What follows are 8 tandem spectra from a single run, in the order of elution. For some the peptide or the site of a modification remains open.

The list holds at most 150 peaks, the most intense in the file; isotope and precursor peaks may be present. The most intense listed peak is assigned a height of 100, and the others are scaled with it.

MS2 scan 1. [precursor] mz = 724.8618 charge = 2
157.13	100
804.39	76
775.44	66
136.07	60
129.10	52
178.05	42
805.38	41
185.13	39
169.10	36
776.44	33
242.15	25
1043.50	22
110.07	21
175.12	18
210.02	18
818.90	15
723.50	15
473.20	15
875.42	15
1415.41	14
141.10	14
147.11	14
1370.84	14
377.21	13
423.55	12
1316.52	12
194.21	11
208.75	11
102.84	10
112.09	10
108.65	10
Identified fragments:
- y(1) +K, 147.11
- y(7), 804.39
- y(8) +A, 875.42
- y(10) +PA, 1043.50
- b(2) +AI, 185.13
- b(3) +G, 242.15
- y(1)-H2O, 129.10
- a(2), 157.13
- internal-PA-CO, 141.10
- internal-PA, 169.10
- internal-PPYD, 473.20
- imm Y, 136.07
Hits:
1. AIGYPAAPPYDGQK as its M+1 isotope (90%)
Mods: none | Cleavages seen: 6 of 13 | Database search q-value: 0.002 | Protein match: Secreted protein (SCO5798, O69974) | Order not fixed by the main ion series: A1-I2, P5-A6, P8-Q13

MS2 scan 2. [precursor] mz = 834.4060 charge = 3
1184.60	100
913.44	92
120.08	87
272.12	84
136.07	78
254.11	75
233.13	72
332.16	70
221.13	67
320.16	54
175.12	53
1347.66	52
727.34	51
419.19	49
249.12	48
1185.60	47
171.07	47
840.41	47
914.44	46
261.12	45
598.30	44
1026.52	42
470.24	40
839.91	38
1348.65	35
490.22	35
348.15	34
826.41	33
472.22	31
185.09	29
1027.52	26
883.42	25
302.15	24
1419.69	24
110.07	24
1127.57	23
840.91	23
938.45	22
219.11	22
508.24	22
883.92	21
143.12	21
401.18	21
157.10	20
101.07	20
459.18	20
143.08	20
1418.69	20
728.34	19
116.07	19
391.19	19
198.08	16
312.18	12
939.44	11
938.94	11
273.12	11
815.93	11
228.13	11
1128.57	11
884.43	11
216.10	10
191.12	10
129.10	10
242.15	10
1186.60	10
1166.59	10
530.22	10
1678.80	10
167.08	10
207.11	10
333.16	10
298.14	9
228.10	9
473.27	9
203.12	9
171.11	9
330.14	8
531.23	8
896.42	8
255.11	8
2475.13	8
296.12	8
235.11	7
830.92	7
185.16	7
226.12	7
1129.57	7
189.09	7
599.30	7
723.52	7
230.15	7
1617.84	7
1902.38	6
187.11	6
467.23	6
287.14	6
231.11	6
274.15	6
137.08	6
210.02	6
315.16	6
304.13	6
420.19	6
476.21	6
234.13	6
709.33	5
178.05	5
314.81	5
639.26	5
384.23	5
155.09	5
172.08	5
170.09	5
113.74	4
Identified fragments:
- y(1) +R, 175.12
- y(2) +H, 312.18
- y(3)++ +T, 207.11
- y(4) +G, 470.24
- y(5) +Q, 598.30
- y(6) +E, 727.34
- y(7) +V, 826.41
- y(8) +S, 913.44
- y(9) +L, 1026.52
- y(10) +T, 1127.57
- y(11) +G, 1184.60
- y(12) +Y, 1347.66
- y(13) +A, 1418.69
- y(15) +PY, 1678.80
- y(15)++, 839.91
- y(16)++ +S, 883.42
- b(2) +ST, 189.09
- b(5) +TFA, 508.24
- y(6)-H2O, 709.33
- y(8)-NH3, 896.42
- y(11)-H2O, 1166.59
- y(17)-H2O++, 938.45
- b(2)-H2O, 171.07
- b(3)-H2O, 272.12
- b(4)-H2O, 419.19
- b(5)-H2O, 490.22
- internal-AV-CO, 143.12
- internal-SP-CO, 157.10
- internal-SP-H2O, 167.08
- internal-AV, 171.11
- internal-SP, 185.09
- internal-SV, 187.11
- internal-FA-CO, 191.12
- internal-QS-H2O, 198.08
- internal-QS, 216.10
- internal-FA, 219.11
- internal-TF-CO, 221.13
- internal-VQ, 228.13
- internal-TF-H2O, 231.11
- internal-PY-CO, 233.13
- internal-YA, 235.11
- internal-TF, 249.12
- internal-PY, 261.12
- internal-TFA-H2O, 302.15
- internal-VQS, 315.16
- internal-TFA, 320.16
- internal-SPY-H2O, 330.14
- internal-PYA, 332.16
- internal-SPY, 348.15
- internal-QSPY, 476.21
- imm Q, 101.07
- imm H, 110.07
- imm F, 120.08
- imm Y, 136.07
- imm Y 13C, 137.08
- b(2)-H2O 13C, 172.08
- internal-PY-CO 13C, 234.13
- b(3)-H2O 13C, 273.12
- internal-PYA 13C, 333.16
- b(4)-H2O 13C, 420.19
- y(5) 13C, 599.30
- y(6) 13C, 728.34
- y(15)++ 13C, 840.41
- y(15)++ 13C2, 840.91
- y(16)++ 13C, 883.92
- y(16)++ 13C2, 884.43
- y(8) 13C, 914.44
- y(9) 13C, 1027.52
- y(10) 13C, 1128.57
- y(11) 13C, 1185.60
- y(11) 13C2, 1186.60
- y(13) 13C, 1419.69
Hits:
1. STTFAVQSPYAYGTLSVEQGTHR as its M+1 isotope (99%)
Mods: none | Cleavages seen: 17 of 22 | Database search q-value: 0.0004 | Protein match: Peptide chain release factor 2 (prfB, Q53915) | Order not fixed by the main ion series: S1-T2, T3-A5, V6-Q7, P9-Y10

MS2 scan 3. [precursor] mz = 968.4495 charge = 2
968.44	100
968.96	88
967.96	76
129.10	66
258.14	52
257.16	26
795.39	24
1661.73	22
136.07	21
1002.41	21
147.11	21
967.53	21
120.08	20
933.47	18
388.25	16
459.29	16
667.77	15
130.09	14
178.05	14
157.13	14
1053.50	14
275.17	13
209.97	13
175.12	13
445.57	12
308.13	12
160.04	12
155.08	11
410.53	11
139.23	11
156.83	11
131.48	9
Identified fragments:
- y(1) +K, 147.11
- y(2) +Q, 275.17
- y(3) +L, 388.25
- y(4) +A, 459.29
- y(10), 933.47
- b(8), 1002.41
- b(12)++, 667.77
- y(1)-H2O, 129.10
- y(1)-NH3, 130.09
- y(2)-H2O, 257.16
- y(2)-NH3, 258.14
- imm F, 120.08
- imm Y, 136.07
Hits:
1. DRFGTYFDGSMGAAALQK as its M+1 isotope (90%)
Mods: none | Cleavages seen: 6 of 17 | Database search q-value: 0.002 | Protein match: DNA-directed RNA polymerase subunit beta' (rpoC, Q8CJT1) | Order not fixed by the main ion series: D1-D8, G9-G12

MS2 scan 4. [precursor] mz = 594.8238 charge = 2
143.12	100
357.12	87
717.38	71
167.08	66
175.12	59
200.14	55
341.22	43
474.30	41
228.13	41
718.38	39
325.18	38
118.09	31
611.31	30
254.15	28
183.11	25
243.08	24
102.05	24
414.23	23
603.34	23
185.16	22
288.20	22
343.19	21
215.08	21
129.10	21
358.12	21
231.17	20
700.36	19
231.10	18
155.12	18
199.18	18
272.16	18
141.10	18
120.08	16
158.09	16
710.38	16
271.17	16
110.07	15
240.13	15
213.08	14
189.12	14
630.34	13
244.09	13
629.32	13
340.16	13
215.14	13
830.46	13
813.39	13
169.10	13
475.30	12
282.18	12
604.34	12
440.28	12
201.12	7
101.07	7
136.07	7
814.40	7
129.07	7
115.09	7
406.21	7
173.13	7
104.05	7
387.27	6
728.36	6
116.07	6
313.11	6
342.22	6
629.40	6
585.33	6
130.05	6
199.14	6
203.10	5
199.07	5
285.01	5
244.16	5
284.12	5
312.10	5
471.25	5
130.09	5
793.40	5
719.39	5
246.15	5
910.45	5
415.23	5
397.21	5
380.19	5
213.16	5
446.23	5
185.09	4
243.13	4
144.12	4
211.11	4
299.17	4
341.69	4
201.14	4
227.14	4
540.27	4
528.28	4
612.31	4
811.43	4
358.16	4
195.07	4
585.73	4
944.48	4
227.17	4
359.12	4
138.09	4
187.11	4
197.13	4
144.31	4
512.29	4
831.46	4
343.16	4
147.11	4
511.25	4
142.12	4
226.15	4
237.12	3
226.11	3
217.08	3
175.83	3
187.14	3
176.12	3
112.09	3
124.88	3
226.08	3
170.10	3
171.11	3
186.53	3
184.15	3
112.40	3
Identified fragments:
- y(1) +V, 118.09
- y(2) +L, 231.17
- b(1) +(+57.02)-I, 171.11
- b(2) +T, 272.16
- b(3) +A, 343.19
- b(4) +A, 414.23
- b(5) +G, 471.25
- b(6) +G, 528.28
- b(7) +T, 629.32
- y(2)-H2O, 213.16
- b(2)-H2O, 254.15
- b(3)-H2O, 325.18
- b(7)-H2O, 611.31
- b(8)-H2O, 710.38
- b(9)-H2O, 811.43
- a(1), 143.12
- a(2), 244.16
- imm E, 102.05
- a(1) 13C, 144.12
- b(4) 13C, 415.23
- b(7)-H2O 13C, 612.31
Hits:
1. (+57.02)-ITAAGGTVTELV (75%)

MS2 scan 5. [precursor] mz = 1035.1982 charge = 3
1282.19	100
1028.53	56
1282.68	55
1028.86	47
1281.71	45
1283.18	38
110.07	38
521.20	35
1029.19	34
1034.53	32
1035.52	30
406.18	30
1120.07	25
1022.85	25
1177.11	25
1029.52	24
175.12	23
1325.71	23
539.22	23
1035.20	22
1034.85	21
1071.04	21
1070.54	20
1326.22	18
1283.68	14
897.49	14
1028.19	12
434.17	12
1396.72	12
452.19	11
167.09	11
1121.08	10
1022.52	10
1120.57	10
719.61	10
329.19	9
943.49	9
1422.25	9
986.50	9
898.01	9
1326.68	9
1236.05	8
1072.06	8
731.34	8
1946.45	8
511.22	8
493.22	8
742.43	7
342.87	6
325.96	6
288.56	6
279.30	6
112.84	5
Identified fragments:
- y(1) +R, 175.12
- y(13), 1396.72
- y(16)++ +LQR, 897.49
- y(19)++ +AC(+57.02)D, 1070.54
- y(20)++ +V, 1120.07
- y(23)++ +PLL, 1281.71
- y(26)++ +GHS, 1422.25
- b(4), 452.19
- b(5) +S, 539.22
- b(4)-H2O, 434.17
- b(5)-H2O, 521.20
- b(7)-H2O, 731.34
- b(9)-H2O, 943.49
- a(5), 511.22
- precursor-H2O+++, 1028.19
- precursor-NH3+++, 1028.53
- imm H, 110.07
- precursor-NH3+++ 13C, 1028.86
- precursor-NH3+++ 13C2, 1029.19
- precursor-NH3+++ 13C3, 1029.52
- y(19)++ 13C, 1071.04
- y(20)++ 13C, 1120.57
- y(20)++ 13C2, 1121.08
Hits:
1. EQGHSPLLVAC(+57.02)DLQRPNAVNQLSVVAER as its M+3 isotope (90%)
Mods: carbamidomethylation on C11 | Cleavages seen: 8 of 27 | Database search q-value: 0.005 | Protein match: Signal recognition particle protein (ffh, O69874) | Order not fixed by the main ion series: E1-Q2, G3-H4, P6-L8, A10-D12, L13-R15, P16-E27

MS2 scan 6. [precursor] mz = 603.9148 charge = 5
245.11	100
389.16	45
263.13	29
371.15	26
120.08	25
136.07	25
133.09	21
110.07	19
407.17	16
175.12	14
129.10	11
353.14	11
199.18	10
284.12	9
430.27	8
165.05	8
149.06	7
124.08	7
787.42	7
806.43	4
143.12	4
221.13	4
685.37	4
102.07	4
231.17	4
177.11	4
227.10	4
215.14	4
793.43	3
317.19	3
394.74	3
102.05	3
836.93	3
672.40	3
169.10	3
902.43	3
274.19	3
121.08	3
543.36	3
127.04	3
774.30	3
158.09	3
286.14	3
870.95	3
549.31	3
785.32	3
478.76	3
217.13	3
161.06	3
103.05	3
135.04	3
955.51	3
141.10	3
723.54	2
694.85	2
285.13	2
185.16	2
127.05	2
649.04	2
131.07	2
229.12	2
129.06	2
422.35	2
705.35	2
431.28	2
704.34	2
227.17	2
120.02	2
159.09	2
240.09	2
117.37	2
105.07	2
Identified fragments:
- y(1) +R, 175.12
- y(3) +AA, 317.19
- y(4) +L, 430.27
- y(5) +L, 543.36
- y(6) +E, 672.40
- y(7) +D, 787.42
- y(9) +PA, 955.51
- b(13)++, 685.37
- b(15)++ +LE, 806.43
- b(16)++ +E, 870.95
- y(1)-NH3, 158.09
- imm E, 102.05
- imm H, 110.07
- imm Y, 136.07
- y(4) 13C, 431.28
Hits:
1. DSAVHVVRPHGLTLEEVGYPADELLAAR as its M+1 isotope (90%)
Mods: none | Cleavages seen: 10 of 27 | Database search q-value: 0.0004 | Protein match: tRNA pseudouridine synthase A (truA, O86776) | Order not fixed by the main ion series: D1-T13, L14-E15, V17-Y19, P20-A21

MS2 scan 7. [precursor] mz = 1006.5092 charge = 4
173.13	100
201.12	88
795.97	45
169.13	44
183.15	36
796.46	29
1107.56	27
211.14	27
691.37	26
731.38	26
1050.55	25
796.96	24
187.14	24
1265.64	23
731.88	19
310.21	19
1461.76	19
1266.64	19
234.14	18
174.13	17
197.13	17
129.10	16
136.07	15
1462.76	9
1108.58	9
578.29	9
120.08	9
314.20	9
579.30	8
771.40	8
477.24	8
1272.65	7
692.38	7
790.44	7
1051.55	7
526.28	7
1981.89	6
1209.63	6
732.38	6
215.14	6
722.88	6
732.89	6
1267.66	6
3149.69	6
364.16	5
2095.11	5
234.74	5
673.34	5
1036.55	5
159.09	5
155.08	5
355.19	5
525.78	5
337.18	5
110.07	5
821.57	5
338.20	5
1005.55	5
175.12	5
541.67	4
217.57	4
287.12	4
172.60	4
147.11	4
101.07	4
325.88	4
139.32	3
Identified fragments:
- y(1) +K, 147.11
- y(2) +S, 234.14
- y(4) +GW, 477.24
- y(5) +T, 578.29
- y(6) +L, 691.37
- y(7) +V, 790.44
- y(9) +PY, 1050.55
- y(9)++, 525.78
- y(10) +G, 1107.56
- y(12) +GT, 1265.64
- y(14) +PV, 1461.76
- y(14)++, 731.38
- b(2) +TV, 201.12
- b(3) +L, 314.20
- y(1)-H2O, 129.10
- y(6)-H2O++, 337.18
- y(14)-NH3++, 722.88
- a(2), 173.13
- internal-GP, 155.08
- internal-VP-CO, 169.13
- internal-LP-CO, 183.15
- internal-LT-CO, 187.14
- internal-VP, 197.13
- internal-LP, 211.14
- internal-LT, 215.14
- internal-VLP, 310.21
- internal-PVGT, 355.19
- internal-PEH, 364.16
- imm Q, 101.07
- imm H, 110.07
- imm F, 120.08
- imm Y, 136.07
- imm W, 159.09
- a(2) 13C, 174.13
- y(9)++ 13C, 526.28
- y(5) 13C, 579.30
- y(6) 13C, 692.38
- y(14)++ 13C, 731.88
- y(14)++ 13C2, 732.38
- y(14)++ 13C3, 732.89
- y(9) 13C, 1051.55
- y(12) 13C, 1266.64
- y(14) 13C, 1462.76
Hits:
1. TVLPIVPEHVAGKQDPNTGDFNTEPVGTGPYVLTGWSK as its M+2 isotope (75%)
2. TVLPIVPEHVAGKQDPN(+0.98)TGDFNTEPVGTGPYVLTGWSK as its M+1 isotope (5%)
3. TVLPIVPEHVAGKQDPNTGDFN(+0.98)TEPVGTGPYVLTGWSK as its M+1 isotope (5%)
Protein match: Substrate binding protein (SCO6451, Q9ZBG2)

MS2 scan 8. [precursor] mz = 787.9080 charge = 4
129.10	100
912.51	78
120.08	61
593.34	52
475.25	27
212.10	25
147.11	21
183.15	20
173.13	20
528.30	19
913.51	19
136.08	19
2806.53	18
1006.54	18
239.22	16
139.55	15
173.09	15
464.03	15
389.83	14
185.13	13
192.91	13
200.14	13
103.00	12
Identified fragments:
- y(1) +K, 147.11
- y(4) +EQA, 475.25
- y(8), 912.51
- b(5), 593.34
- y(1)-H2O, 129.10
- y(2)-H2O, 200.14
- imm F, 120.08
- y(8) 13C, 913.51
Hits:
1. KGFFLPLDGTEALAEQDKFQPNLIEQAK as its M+1 isotope (40%)
2. KGFFLPLDGTEALAEQ(+0.98)DKFQPNLIEQAK (10%)
3. KGFFLPLDGTEALAEQDKFQ(+0.98)PNLIEQAK (10%)

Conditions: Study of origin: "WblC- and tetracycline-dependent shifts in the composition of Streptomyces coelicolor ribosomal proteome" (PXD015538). The sample material stems from Streptomyces coelicolor A3(2). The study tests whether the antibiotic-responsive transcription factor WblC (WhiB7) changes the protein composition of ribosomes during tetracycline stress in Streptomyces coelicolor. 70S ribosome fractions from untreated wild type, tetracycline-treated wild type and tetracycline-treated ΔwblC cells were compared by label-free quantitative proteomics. Recorded for this sample: strain: A3(2); material: 70S ribosome fraction; genotype: wild type; treatment: untreated. Proteolytic enzyme: trypsin. Fragmentation was carried out by HCD, with Q Exactive as the instrument.